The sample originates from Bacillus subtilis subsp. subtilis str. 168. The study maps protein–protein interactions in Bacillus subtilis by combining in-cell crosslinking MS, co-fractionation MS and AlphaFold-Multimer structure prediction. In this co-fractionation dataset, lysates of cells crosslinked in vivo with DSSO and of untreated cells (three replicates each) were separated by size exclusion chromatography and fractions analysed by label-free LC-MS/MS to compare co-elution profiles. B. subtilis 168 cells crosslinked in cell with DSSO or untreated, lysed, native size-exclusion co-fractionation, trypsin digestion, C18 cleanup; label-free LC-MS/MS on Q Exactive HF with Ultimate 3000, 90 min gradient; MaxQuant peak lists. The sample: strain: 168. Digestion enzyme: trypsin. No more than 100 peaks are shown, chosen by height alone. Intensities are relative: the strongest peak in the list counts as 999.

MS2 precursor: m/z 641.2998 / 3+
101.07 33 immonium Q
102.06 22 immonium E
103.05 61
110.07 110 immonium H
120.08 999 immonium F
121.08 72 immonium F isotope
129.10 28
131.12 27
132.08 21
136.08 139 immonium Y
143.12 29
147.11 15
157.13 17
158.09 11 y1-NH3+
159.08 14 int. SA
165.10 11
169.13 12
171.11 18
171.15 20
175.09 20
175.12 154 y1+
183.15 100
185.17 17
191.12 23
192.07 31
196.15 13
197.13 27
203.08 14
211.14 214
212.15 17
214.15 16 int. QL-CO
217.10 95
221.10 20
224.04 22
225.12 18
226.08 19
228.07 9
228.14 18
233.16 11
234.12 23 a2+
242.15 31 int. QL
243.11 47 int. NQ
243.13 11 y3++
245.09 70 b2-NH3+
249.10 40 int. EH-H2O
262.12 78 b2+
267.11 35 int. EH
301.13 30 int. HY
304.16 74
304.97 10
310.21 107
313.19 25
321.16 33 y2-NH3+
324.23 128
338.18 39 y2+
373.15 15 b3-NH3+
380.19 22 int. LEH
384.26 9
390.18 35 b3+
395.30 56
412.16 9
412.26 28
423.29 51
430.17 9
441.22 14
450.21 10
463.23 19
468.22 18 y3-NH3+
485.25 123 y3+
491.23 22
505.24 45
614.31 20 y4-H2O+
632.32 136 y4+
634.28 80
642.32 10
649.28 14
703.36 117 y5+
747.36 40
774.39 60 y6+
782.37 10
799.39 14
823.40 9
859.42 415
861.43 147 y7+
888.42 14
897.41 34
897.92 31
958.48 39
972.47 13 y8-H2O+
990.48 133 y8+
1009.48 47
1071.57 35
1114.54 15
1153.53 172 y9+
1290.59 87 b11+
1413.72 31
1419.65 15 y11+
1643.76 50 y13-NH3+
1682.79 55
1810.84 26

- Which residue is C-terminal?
  Arginine [R].

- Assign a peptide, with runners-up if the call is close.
  FNQLEHYESAAFFYR, 99%

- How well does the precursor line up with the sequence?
  Expected m/z 641.3004; deviation -1.0 ppm.

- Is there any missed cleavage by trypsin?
  Zero missed sites.

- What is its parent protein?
  Response regulator aspartate phosphatase J (rapJ, O34327), residues 344 to 358.